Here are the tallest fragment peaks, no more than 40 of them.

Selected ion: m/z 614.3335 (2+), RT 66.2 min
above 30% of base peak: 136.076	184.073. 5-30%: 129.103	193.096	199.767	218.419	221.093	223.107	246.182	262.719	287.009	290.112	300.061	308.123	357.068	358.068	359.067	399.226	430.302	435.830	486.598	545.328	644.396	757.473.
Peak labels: 246.182 (y2) | 430.302 (y4) | 545.328 (y5) | 644.396 (y6) | 757.473 (y7) | 221.093 (b2) | 308.123 (b3) | 129.103 (y1-H2O) | 290.112 (b3-H2O) | 193.096 (a2) | 399.226 (int. IVDA) | 136.076 (Y immonium)
Possible identities:
- YGSYIVDALVK (confidence 99%)
Chemical formula: C58H90N12O17
Precursor error: -1.8 ppm
Share of listed intensity explained: 61%
Backbone bonds with an ion: 7 of 10
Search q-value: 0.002
Protein's organism: Aspergillus fumigatus
Precursor neutral mass: 1226.652 Da

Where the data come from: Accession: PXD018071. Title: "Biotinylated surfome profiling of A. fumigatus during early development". Organism of origin: Aspergillus fumigatus CEA10. Sample conditions: strain: CEA10; extract: SDS buffer extract. The proteins were cleaved with trypsin. Acquired on Q Exactive HF.